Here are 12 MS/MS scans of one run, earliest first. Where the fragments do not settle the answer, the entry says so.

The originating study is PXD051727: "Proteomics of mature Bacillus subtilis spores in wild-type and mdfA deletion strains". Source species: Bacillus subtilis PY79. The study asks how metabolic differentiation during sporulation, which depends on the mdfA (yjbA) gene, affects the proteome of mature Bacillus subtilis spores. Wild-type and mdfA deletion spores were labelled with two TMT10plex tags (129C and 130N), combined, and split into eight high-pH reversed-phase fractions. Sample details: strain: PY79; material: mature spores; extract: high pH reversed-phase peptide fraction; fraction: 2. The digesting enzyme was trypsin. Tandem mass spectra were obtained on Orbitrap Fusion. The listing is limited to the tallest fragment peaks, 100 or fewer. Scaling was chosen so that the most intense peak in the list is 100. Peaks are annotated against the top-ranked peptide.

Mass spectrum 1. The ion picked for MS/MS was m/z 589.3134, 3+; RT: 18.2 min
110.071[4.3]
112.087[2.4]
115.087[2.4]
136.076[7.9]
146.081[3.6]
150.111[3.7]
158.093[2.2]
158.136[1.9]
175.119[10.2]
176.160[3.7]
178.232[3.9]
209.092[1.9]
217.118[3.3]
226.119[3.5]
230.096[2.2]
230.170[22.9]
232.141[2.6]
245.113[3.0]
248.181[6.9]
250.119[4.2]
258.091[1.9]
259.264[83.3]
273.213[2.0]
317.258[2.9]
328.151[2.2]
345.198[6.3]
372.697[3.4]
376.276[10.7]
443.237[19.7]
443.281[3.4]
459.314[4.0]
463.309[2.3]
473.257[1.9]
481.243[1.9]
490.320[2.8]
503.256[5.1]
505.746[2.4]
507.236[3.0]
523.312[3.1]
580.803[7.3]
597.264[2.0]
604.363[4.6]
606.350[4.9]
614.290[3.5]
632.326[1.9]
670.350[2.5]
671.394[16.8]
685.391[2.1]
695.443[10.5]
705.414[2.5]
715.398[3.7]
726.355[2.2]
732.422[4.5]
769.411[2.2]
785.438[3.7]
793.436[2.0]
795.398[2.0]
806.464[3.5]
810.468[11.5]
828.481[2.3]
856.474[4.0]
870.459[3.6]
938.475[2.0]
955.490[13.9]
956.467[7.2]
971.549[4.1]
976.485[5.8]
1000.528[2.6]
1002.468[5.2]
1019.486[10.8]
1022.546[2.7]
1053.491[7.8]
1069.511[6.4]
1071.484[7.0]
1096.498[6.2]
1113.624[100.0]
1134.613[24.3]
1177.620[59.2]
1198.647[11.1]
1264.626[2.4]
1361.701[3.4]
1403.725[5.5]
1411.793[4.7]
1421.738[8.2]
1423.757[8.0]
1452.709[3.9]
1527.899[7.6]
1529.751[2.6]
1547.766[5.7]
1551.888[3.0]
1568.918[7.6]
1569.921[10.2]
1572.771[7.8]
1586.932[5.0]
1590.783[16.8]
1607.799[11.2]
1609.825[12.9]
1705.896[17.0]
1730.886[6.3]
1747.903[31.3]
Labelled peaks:
mz,ion
175.119,y1
695.443,y3
810.468,y4
1022.546,y6
1421.738,y10
345.198,b1
473.257,b3
372.697,b5 2+
956.467,b7
1071.484,b8
158.093,y1-NH3
793.436,y4-NH3
1403.725,y10-H2O
1053.491,b8-H2O
112.087,immonium R-NH3
136.076,immonium Y
230.170,whole tag
Top hit: [TMT6plex]-N[Deamidated]GADRPDDYK[TMT6plex]R (confidence 0.55); alternatively something else (confidence 0.45)
Neutral mass: 1764.918 Da

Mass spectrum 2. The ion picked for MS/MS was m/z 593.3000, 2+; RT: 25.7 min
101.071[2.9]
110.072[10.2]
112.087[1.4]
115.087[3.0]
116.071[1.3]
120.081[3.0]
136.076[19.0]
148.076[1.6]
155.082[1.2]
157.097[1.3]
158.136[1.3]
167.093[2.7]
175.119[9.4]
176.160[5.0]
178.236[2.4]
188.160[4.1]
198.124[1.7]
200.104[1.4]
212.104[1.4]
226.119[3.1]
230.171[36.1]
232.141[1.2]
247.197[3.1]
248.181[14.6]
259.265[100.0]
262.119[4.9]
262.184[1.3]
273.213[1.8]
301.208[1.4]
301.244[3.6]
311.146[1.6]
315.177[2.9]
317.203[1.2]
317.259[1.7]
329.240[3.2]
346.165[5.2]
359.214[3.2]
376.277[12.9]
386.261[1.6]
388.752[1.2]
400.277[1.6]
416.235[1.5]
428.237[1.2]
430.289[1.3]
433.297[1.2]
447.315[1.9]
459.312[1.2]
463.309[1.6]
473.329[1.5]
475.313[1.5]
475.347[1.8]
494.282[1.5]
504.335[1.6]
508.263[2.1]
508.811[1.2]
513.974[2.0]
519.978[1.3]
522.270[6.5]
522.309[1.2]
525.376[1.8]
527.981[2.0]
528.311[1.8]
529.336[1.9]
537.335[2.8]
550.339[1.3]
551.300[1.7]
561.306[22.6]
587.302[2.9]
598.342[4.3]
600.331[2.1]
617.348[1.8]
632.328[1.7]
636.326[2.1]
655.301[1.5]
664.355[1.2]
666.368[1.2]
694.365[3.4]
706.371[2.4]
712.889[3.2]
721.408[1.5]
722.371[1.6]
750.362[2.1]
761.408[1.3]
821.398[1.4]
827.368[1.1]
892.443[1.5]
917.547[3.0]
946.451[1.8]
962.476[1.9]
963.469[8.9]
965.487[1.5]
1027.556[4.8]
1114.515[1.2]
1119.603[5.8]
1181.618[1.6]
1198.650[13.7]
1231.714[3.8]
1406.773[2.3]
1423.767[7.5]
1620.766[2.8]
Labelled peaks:
mz,ion
175.119,y1
301.208,b1
416.235,b2
587.302,b4
750.362,b5
273.213,a1
722.371,a5
112.087,immonium R-NH3
136.076,immonium Y
230.171,whole tag
Top hit: [TMT6plex]-ADGNYM[Oxidation]IR selected as M+1 (confidence 0.40); alternatively something else (confidence 0.60)
Neutral mass: 1184.585 Da (M+1 peak)

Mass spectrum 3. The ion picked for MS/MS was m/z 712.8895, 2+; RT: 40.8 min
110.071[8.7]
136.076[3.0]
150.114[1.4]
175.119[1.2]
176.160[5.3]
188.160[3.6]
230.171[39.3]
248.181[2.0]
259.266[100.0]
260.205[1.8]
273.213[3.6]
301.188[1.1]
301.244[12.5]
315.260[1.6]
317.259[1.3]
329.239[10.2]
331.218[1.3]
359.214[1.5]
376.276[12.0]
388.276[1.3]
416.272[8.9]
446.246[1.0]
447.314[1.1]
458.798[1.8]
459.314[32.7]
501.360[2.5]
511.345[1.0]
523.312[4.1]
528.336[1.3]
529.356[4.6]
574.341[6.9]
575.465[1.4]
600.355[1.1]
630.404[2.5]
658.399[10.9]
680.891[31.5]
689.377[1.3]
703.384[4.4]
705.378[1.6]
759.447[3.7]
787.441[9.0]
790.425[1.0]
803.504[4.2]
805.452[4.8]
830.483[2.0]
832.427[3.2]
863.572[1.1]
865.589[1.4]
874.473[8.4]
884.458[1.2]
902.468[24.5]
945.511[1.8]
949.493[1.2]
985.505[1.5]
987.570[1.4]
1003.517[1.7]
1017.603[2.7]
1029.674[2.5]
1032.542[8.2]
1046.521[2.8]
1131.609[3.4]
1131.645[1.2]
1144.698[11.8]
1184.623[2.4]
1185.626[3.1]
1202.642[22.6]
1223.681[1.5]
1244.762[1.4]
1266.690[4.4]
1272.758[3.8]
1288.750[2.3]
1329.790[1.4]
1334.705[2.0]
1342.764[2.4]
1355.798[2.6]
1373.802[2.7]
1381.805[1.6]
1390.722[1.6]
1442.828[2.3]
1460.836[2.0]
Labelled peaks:
mz,ion
376.276,y1
523.312,y2
329.239,b1
416.272,b2
529.356,b3
658.399,b4
787.441,b5
902.468,b6
459.314,y2-CH4SO
574.341,y3-CH4SO
703.384,y4-CH4SO
832.427,y5-CH4SO
945.511,y6-CH4SO
1032.542,y7-CH4SO
511.345,b3-H2O
884.458,b6-H2O
985.505,b7-CH4SO
301.244,a1
388.276,a2
501.360,a3
630.404,a4
759.447,a5
874.473,a6
680.891,precursor-CH4SO 2+
230.171,whole tag
Top hit: [TMT6plex]-VSLEEN[Deamidated]M[Oxidation]K[TMT6plex] (confidence 0.99)
Calculated mass: 1423.7634 Da; Taxon: Bacillus subtilis; Neutral mass: 1423.764 Da

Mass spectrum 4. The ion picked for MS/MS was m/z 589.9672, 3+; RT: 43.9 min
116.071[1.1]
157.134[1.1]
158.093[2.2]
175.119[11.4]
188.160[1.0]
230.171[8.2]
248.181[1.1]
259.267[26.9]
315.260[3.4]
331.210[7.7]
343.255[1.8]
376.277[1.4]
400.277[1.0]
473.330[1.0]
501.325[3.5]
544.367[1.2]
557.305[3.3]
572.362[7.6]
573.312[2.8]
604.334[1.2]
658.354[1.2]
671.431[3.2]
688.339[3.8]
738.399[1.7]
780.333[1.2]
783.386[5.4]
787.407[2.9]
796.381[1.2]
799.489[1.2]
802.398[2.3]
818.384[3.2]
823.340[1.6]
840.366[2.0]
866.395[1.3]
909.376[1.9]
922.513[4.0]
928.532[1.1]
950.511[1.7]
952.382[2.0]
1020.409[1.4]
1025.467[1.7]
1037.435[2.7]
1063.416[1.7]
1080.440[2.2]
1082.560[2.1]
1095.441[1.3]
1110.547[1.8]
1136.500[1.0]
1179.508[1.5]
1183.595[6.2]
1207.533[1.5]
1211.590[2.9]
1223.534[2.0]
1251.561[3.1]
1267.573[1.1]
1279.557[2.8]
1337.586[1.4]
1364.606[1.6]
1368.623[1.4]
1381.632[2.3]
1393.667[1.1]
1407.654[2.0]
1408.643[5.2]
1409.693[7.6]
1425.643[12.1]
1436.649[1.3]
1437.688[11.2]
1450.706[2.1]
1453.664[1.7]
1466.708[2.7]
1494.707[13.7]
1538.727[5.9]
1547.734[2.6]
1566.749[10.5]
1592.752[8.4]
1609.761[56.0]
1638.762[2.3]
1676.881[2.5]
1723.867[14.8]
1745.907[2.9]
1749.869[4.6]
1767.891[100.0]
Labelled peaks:
mz,ion
175.119,y1
331.210,y3
557.305,y5
658.354,y6
818.384,y7
1267.573,y11
1368.623,y12
1425.643,y13
343.255,b1
400.277,b2
501.325,b3
572.362,b4
671.431,b5
799.489,b6
950.511,b7
1110.547,b8
1211.590,b9
1437.688,b11
1494.707,b12
158.093,y1-NH3
952.382,y8-NH3
1080.440,y9-NH3
1179.508,y10-NH3
315.260,a1
473.330,a3
544.367,a4
922.513,a7
1183.595,a9
1409.693,a11
1466.708,a12
1767.891,precursor
230.171,whole tag
Top hit: [TMT6plex]-IGTAVQEC[Carbamidomethyl]TPEGVR and a sodium ion in place of a proton (+21.982 Da), position not fixed by the fragments (confidence 0.90)
Taxon: Bacillus subtilis; Neutral mass: 1766.880 Da

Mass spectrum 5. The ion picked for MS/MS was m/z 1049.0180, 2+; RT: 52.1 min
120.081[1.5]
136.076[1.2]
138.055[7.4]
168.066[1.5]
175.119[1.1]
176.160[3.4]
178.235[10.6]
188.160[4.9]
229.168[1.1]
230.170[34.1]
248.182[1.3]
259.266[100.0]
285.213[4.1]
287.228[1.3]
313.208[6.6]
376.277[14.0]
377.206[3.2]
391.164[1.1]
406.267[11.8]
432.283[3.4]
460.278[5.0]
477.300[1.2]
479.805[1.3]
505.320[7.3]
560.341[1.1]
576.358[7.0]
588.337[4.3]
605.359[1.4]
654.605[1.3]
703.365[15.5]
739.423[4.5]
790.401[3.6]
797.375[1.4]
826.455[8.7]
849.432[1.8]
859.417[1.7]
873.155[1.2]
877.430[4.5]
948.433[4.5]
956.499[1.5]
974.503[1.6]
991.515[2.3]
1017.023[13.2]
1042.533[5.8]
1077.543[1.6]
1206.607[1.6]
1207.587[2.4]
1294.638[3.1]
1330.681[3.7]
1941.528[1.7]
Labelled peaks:
mz,ion
376.277,y1
505.320,y2
576.358,y3
739.423,y4
826.455,y5
1042.533,y7
377.206,b1
460.278,b2-CH4SO
588.337,b3-CH4SO
703.365,b4-CH4SO
790.401,b5-CH4SO
877.430,b6-CH4SO
1077.543,b8-CH4SO
120.081,immonium F
136.076,immonium Y
230.170,whole tag
Top hit: [TMT6plex]-M[Oxidation]FQDSSLSESYAEK[TMT6plex] selected as M+1 (confidence 0.99)
Calculated mass: 2095.0185 Da; Taxon: Bacillus subtilis; Neutral mass: 2096.021 Da (M+1 peak)

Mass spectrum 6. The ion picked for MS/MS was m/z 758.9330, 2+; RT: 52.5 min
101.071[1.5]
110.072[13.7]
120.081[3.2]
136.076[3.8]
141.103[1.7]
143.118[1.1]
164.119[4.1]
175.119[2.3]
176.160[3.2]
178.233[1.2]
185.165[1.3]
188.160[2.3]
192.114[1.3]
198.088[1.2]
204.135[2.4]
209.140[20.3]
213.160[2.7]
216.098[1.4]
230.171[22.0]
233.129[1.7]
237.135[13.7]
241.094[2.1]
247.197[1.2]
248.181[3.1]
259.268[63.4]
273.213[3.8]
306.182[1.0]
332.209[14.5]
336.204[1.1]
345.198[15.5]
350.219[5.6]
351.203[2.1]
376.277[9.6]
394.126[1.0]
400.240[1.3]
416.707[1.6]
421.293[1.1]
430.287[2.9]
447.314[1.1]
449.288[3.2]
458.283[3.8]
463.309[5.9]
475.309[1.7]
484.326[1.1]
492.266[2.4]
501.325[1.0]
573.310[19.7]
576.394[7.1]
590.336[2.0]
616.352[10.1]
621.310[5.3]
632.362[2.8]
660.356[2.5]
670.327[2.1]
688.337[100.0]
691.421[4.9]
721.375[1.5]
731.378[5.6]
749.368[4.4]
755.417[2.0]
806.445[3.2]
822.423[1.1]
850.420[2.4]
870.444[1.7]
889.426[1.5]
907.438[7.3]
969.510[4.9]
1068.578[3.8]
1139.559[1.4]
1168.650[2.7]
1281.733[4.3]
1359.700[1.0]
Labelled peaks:
mz,ion
376.277,y1
463.309,y2
576.394,y3
691.421,y4
806.445,y5
969.510,y6
1068.578,y7
237.135,b2
350.219,b3
449.288,b4
632.362,y9-NH3 2+
332.209,b3-H2O
209.140,a2
421.293,a4
394.126,internal YDD
110.072,immonium H
136.076,immonium Y
230.171,whole tag
Top hit: HVLVVYDDLSK[TMT6plex] (confidence 0.99)
Calculated mass: 1515.8500 Da; Taxon: Bacillus subtilis; Neutral mass: 1515.851 Da

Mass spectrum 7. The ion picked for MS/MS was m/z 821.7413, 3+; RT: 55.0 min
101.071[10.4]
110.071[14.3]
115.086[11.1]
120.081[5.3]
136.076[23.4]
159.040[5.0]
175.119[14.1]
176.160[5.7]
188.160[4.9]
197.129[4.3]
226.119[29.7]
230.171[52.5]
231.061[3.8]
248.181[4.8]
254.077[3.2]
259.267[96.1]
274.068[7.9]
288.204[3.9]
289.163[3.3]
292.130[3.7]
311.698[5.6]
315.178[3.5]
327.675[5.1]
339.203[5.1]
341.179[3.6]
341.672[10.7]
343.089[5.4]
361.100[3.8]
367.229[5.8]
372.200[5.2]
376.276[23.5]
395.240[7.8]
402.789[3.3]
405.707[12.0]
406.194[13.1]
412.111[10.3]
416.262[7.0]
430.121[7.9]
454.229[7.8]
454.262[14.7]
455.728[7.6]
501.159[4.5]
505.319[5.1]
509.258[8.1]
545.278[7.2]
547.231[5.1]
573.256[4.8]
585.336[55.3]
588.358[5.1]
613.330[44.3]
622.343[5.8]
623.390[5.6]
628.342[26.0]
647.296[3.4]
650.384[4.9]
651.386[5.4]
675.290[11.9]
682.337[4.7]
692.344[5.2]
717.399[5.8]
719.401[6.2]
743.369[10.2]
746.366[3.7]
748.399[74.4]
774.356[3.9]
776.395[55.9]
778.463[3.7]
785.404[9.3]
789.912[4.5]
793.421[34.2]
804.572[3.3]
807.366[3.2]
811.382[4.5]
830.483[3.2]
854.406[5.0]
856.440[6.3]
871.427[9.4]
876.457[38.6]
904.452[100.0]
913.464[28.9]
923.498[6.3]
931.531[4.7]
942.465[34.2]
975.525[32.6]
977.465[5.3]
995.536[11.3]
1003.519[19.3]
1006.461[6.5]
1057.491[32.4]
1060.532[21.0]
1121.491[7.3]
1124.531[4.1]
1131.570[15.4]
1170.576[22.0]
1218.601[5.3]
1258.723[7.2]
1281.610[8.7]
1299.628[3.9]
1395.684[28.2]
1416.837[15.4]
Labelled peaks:
mz,ion
175.119,y1
288.204,y2
416.262,y3
692.344,y5
807.366,y6
1006.461,y8
1121.491,y9
613.330,b3
776.395,b4
904.452,b5
1003.519,b6
628.342,y5-CH4SO
743.369,y6-CH4SO
871.427,y7-CH4SO
942.465,y8-CH4SO
1057.491,y9-CH4SO
1170.576,y10-CH4SO
1395.684,y12-CH4SO
339.203,internal PQL
454.229,internal PQLD
101.071,immonium Q
136.076,immonium Y
230.171,whole tag
Top hit: [TMT6plex]-YGYYQVPQLDAQDM[Oxidation]EQLR selected as M+1 (confidence 0.90)
Calculated mass: 2461.1787 Da; Taxon: Bacillus subtilis; Neutral mass: 2462.202 Da (M+1 peak)

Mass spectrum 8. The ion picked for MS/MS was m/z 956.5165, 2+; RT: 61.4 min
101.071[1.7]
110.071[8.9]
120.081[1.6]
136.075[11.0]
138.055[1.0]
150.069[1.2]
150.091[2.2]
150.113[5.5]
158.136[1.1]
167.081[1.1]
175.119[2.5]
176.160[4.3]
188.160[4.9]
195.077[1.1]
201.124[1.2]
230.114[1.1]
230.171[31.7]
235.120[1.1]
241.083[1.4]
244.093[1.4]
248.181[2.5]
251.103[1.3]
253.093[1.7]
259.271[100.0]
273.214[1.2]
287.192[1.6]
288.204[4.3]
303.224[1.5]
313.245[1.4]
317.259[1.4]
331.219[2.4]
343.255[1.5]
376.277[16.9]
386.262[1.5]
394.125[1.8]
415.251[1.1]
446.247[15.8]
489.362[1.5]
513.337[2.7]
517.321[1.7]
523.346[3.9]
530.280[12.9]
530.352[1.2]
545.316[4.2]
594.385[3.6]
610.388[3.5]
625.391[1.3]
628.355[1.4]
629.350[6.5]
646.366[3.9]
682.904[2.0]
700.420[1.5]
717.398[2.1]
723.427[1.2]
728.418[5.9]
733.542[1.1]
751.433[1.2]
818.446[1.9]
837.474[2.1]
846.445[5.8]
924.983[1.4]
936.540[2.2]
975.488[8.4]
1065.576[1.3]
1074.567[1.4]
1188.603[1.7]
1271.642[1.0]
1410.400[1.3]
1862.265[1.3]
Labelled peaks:
mz,ion
376.277,y1
523.346,y2
594.385,y3
723.427,y4
837.474,y5
936.540,y6
1065.576,y7
331.219,b1
446.247,b2
545.316,b3
646.366,b4
717.398,b5
846.445,b6
975.488,b7
1074.567,b8
1188.603,b9
628.355,b4-H2O
303.224,a1
517.321,a3
818.446,a6
120.081,immonium F
230.171,whole tag
Top hit: [TMT6plex]-TDVTAEEVNEAFK[TMT6plex] selected as M+1 (confidence 0.99)
Calculated mass: 1910.0039 Da; Taxon: Bacillus subtilis; Neutral mass: 1911.018 Da (M+1 peak)

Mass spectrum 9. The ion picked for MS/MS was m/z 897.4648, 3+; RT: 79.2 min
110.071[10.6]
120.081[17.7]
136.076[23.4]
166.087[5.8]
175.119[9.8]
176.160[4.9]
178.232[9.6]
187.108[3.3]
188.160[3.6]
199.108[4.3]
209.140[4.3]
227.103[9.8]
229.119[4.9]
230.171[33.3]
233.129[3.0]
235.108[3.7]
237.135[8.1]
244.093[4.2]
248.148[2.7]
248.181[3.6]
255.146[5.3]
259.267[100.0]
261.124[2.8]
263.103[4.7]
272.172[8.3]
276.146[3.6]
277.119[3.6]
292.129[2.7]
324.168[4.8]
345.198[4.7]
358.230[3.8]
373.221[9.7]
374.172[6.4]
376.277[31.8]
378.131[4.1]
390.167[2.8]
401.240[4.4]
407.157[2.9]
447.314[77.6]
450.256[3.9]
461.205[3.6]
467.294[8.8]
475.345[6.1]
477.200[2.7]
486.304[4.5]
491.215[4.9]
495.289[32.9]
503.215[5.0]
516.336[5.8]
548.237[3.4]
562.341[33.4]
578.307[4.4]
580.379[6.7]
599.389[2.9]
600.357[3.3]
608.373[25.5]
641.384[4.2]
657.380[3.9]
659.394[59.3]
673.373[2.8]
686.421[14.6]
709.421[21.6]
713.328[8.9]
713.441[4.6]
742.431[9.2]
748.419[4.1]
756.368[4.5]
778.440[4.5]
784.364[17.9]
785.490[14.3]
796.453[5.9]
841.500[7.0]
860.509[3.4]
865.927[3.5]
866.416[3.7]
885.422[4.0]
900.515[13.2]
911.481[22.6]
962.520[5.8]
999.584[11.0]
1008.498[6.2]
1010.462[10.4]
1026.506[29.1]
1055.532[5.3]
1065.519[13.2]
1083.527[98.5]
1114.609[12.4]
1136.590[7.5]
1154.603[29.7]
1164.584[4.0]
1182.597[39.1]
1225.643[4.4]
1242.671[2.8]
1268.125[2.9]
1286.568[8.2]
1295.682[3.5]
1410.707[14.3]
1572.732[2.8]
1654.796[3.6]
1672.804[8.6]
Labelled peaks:
mz,ion
376.277,y1
447.314,y2
562.341,y3
659.394,y4
358.230,b2
495.289,b3
248.148,b3 2+
608.373,b4
709.421,b5
796.453,b6
911.481,b7
1026.506,b8
1083.527,b9
1182.597,b10
1295.682,b11
1410.707,b12
1672.804,b14
641.384,y4-H2O
742.431,y5-CH4SO
841.500,y6-CH4SO
778.440,b6-H2O
1008.498,b8-H2O
1065.519,b9-H2O
1164.584,b10-H2O
1654.796,b14-H2O
467.294,a3
580.379,a4
1055.532,a9
1154.603,a10
229.119,internal LD
235.108,internal DF-CO
263.103,internal DF
378.131,internal DFD
491.215,internal LDFD
110.071,immonium H
120.081,immonium F
230.171,whole tag
Top hit: [TMT6plex]-AGHITSDDGVLDFDIVM[Oxidation]PN[Deamidated]AK[TMT6plex] (confidence 0.90)
Calculated mass: 2689.3675 Da; Taxon: Bacillus subtilis; Neutral mass: 2689.373 Da

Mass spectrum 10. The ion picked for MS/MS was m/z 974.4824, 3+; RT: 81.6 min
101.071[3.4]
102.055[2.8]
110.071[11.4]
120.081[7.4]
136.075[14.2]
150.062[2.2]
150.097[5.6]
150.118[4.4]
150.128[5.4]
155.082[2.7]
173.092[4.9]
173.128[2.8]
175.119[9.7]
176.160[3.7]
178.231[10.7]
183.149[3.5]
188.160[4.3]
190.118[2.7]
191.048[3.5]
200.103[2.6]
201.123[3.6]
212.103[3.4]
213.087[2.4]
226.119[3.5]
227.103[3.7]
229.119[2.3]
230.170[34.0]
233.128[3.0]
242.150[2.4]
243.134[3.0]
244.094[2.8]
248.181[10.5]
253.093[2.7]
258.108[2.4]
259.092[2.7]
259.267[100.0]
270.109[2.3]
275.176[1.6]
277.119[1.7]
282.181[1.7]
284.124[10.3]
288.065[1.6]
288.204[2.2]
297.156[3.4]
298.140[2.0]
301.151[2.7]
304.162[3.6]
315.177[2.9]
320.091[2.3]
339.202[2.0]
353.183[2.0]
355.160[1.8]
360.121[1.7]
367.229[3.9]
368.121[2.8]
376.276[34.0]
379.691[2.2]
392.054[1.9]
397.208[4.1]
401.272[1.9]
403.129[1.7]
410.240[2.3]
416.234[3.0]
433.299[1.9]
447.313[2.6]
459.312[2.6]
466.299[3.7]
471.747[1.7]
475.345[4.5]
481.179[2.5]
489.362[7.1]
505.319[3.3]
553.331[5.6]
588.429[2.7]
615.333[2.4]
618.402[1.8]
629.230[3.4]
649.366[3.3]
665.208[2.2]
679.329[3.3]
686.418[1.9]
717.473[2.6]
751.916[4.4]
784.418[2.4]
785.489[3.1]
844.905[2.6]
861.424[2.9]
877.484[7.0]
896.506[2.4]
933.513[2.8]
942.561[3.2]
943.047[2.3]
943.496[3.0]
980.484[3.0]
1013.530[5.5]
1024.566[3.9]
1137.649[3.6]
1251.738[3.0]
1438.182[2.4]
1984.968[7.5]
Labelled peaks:
mz,ion
175.119,y1
686.418,y6
785.489,y7
367.229,b1
466.299,b2
553.331,b3
471.747,b6 2+
1013.530,b7
102.055,immonium E
110.071,immonium H
120.081,immonium F
136.075,immonium Y
230.170,whole tag
Top hit: [TMT6plex]-HVSPYEAPEFEYQ[Deamidated]DVDVSLITPR (confidence 0.35); alternatively [TMT6plex]-HVSPYEAPEFEYQDVDVSLITPR selected as M+1 (confidence 0.15); alternatively something else (confidence 0.50)
The extra dalton could be deamidation or an isotope peak.
Neutral mass: 2920.425 Da

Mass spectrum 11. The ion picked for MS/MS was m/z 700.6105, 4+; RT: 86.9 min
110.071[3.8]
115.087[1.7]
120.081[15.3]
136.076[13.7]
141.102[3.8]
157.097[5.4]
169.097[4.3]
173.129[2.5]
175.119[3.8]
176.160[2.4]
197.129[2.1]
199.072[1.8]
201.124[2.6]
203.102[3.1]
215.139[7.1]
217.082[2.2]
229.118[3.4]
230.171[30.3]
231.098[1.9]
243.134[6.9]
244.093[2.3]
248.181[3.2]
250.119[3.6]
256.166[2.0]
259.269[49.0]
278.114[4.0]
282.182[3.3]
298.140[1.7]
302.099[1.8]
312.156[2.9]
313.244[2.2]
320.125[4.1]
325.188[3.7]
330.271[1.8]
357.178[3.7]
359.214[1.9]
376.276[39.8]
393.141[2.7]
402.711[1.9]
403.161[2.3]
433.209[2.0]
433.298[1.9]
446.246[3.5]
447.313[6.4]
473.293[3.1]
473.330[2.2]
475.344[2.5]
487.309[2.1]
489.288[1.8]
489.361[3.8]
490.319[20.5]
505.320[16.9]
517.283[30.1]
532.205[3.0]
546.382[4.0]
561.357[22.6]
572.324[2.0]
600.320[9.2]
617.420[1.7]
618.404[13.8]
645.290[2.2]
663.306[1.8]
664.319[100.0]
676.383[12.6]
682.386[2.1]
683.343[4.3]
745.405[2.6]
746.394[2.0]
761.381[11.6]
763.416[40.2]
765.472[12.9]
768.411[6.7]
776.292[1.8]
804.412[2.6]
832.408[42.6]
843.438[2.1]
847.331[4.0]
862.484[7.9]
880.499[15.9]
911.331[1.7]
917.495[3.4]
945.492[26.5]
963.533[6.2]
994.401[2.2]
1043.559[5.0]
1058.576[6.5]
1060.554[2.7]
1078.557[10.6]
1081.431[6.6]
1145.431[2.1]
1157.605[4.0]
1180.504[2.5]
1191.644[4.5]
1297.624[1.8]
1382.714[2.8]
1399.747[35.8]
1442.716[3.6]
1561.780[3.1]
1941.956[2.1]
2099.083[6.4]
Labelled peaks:
mz,ion
376.276,y1
490.319,y2
561.357,y3
676.383,y4
763.416,y5
862.484,y6
963.533,y7
1078.557,y8
1191.644,y9
359.214,b1
446.246,b2
517.283,b3
664.319,b4
832.408,b6
945.492,b7
1058.576,b8
473.293,y2-NH3
745.405,y5-H2O
746.394,y5-NH3
1060.554,y8-H2O
600.320,b4-CH4SO
768.411,b6-CH4SO
1442.716,b12-H2O
489.288,a3
804.412,a6
917.495,a7
141.102,internal PA-CO
169.097,internal PA
173.129,internal TV-CO
197.129,internal LT-H2O
199.072,internal DT-H2O
201.124,internal TV
203.102,internal TE-CO
215.139,internal LT
217.082,internal DT
229.118,internal ID
231.098,internal TE
282.182,internal PAL
302.099,internal EN[Deamidated]G
320.125,internal N[Deamidated]GF
433.209,internal N[Deamidated]GFI
120.081,immonium F
230.171,whole tag
Top hit: [TMT6plex]-ESAM[Oxidation]PALLTEN[Deamidated]GFIDTVSDANK[TMT6plex] selected as M+1 (confidence 0.90)
Calculated mass: 2797.4097 Da; Taxon: Bacillus subtilis; Neutral mass: 2798.413 Da (M+1 peak)

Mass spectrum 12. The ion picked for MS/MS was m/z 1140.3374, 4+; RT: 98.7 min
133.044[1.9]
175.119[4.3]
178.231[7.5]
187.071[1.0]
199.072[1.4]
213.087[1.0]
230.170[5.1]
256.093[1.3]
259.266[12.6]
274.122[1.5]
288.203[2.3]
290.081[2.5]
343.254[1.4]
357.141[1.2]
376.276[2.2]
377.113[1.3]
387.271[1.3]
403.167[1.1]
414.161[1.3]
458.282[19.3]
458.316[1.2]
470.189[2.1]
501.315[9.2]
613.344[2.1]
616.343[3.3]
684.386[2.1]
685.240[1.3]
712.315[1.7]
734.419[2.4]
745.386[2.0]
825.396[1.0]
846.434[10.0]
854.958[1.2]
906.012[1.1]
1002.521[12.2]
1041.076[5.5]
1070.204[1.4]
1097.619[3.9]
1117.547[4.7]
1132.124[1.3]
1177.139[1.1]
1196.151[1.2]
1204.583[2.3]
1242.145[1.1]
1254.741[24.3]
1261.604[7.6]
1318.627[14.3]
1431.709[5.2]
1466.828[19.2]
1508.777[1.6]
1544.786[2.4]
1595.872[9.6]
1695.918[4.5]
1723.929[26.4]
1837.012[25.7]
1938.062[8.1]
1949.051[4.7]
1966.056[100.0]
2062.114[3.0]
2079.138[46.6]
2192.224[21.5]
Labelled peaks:
mz,ion
175.119,y1
288.203,y2
387.271,y3
501.315,y4
616.343,y5
745.386,y6
846.434,y7
1002.521,y9
1117.547,y10
1204.583,y11
1261.604,y12
1318.627,y13
1431.709,y14
1544.786,y15
343.254,b1
458.282,b2
1254.741,b7
1466.828,b9
1595.872,b10
1723.929,b11
1837.012,b12
1966.056,b13
2079.138,b14
2192.224,b15
2062.114,b14-NH3
1938.062,a13
187.071,internal DA
213.087,internal DP
274.122,internal LC[Carbamidomethyl]
290.081,internal C[Carbamidomethyl]E
377.113,internal C[Carbamidomethyl]ES
403.167,internal LC[Carbamidomethyl]E
470.189,internal PDEQ
684.386,internal DPNK[TMT6plex]
712.315,internal PDEQLE
133.044,immonium C(cam)
230.170,whole tag
Top hit: [TMT6plex]-LDPNK[TMT6plex]DLPDEQLEILC[Carbamidomethyl]ESGTDAVIIGGSDGVTEDNVLR selected as M+3 (confidence 0.99)
Calculated mass: 4554.3053 Da; Taxon: Bacillus subtilis; Neutral mass: 4557.320 Da (M+3 peak)